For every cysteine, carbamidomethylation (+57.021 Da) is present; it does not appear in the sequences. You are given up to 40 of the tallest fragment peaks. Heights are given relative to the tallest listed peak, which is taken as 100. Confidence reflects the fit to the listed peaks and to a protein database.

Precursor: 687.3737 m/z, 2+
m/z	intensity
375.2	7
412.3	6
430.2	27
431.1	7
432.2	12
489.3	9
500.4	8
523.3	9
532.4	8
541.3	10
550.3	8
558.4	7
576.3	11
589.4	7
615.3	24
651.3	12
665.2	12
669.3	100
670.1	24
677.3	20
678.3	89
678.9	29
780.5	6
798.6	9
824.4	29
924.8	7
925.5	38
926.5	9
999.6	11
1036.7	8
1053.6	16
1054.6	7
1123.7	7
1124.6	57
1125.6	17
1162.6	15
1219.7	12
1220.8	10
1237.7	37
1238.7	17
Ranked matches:
1. K(+8)LAQTFTSNYGK(+8) - 0.99
Theoretical neutral mass: 1372.7322 Da; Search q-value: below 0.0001; Protein match: Amino acid ABC transporter, amino acid-binding protein (NWMN_2313, A0A0H3KAB2); Organism: Staphylococcus aureus
Peak assignments:
375.2	7	y3
412.3	6	?
430.2	27	?
431.1	7	?
432.2	12	b4-NH3
489.3	9	y4
500.4	8	b9 2+
523.3	9	?
532.4	8	b5-H2O
541.3	10	?
550.3	8	b5
558.4	7	y5-H2O
576.3	11	y5
589.4	7	?
615.3	24	?
651.3	12	?
665.2	12	?
669.3	100	?
670.1	24	?
677.3	20	y6
678.3	89	prec-H2O 2+
678.9	29	?
780.5	6	b7-H2O
798.6	9	b7
824.4	29	y7
924.8	7	?
925.5	38	y8
926.5	9	y8 iso1
999.6	11	b9
1036.7	8	?
1053.6	16	y9
1054.6	7	y9 iso1
1123.7	7	?
1124.6	57	y10
1125.6	17	y10 iso1
1162.6	15	b10
1219.7	12	b11
1220.8	10	b11 iso1
1237.7	37	y11
1238.7	17	y11 iso1

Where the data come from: The sample was sourced from Staphylococcus aureus subsp. aureus str. Newman. Conditions of this sample: strain: Newman; material: cells; medium: chemically defined medium without methionine; treatment: methionine addition after methionine deprivation; dose: 10 mM methionine. Proteins were cut into peptides with trypsin. Fragment tolerance: 0.5 m/z.